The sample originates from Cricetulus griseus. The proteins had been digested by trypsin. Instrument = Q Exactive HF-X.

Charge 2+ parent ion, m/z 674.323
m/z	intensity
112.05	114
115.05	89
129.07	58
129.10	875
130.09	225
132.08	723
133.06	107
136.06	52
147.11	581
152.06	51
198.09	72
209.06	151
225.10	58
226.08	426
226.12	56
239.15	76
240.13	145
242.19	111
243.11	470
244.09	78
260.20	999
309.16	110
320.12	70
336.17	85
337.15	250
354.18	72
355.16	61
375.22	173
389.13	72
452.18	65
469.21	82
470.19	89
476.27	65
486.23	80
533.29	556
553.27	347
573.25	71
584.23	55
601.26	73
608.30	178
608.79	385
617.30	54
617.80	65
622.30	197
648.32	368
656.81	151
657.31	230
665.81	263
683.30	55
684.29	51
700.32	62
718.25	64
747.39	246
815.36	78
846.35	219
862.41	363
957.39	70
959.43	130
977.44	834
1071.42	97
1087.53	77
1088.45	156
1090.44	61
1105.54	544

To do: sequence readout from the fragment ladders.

The precursor ion (m/z 674.323, charge 2+) has a neutral mass of 1346.631 Da.

From a start of water plus a proton (19.018), the y ions read from the C-terminal end:
y1 147.11: +128.09 = K
y2 260.20: +113.09 = L/I
y3 375.22: +115.02 = D
y4 476.27: +101.05 = T
y5 533.29: +57.02 = G
y6 648.32: +115.03 = a mass that would fit D
y7 747.39: +99.07 = V
y8 862.41: +115.02 = D
y9 977.44: +115.03 = D
y10 1105.54: +128.10 = K
Intact peptide (MH+) less the final y ion: 242.10 = a gap, perhaps N + Q

The b ions, taken from the N-terminus, build up from a proton (1.007):
b2 243.11: +242.10 = a gap, perhaps N + Q
b4 486.23: +243.12 = a gap, perhaps D + K, or G + W, or R + S
b5 601.26: +115.03 = D
b6 700.32: +99.06 = V
b7 815.36: +115.04 = a mass that would fit D
b ion 1088.45: +273.09 = residues not identified by this step
Whole peptide (MH+, less water) minus the last b ion: 241.18 = a gap, perhaps K + L/I

The steps fix <gap 242.10>KDDV<gap 115.04>GTDLK, where a mass stands for residues that they leave open. I and L are not distinguished.

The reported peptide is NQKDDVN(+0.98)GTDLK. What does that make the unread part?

242.10 = NQ (calculated 242.102)
115.04 = N(+0.98) (calculated 115.027)
Total: 1346.631 Da calculated, 1346.631 Da from the precursor.

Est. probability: 99%
Interpreted peaks: 129.10 (y1-H2O); 130.09 (y1-NH3); 147.11 (y1); 225.10 (b2-H2O); 226.08 (b2-NH3); 242.19 (y2-H2O); 243.11 (b2); 260.20 (y2); 354.18 (b3-NH3); 375.22 (y3); 389.13 (internal-N(+0.98)GTD); 469.21 (b4-NH3); 476.27 (y4); 486.23 (b4); 533.29 (y5); 553.27 (y10^2+); 584.23 (b5-NH3); 601.26 (b5); 608.30 (y11-H2O^2+); 608.79 (y11-NH3^2+); 617.30 (y11^2+); 617.80 (y11^2+ iso1); 648.32 (y6); 665.81 (precursor-NH3^2+); 683.30 (b6-NH3); 700.32 (b6); 747.39 (y7); 815.36 (b7); 862.41 (y8); 959.43 (y9-H2O); 977.44 (y9); 1071.42 (b10-NH3); 1087.53 (y10-H2O); 1088.45 (b10); 1105.54 (y10)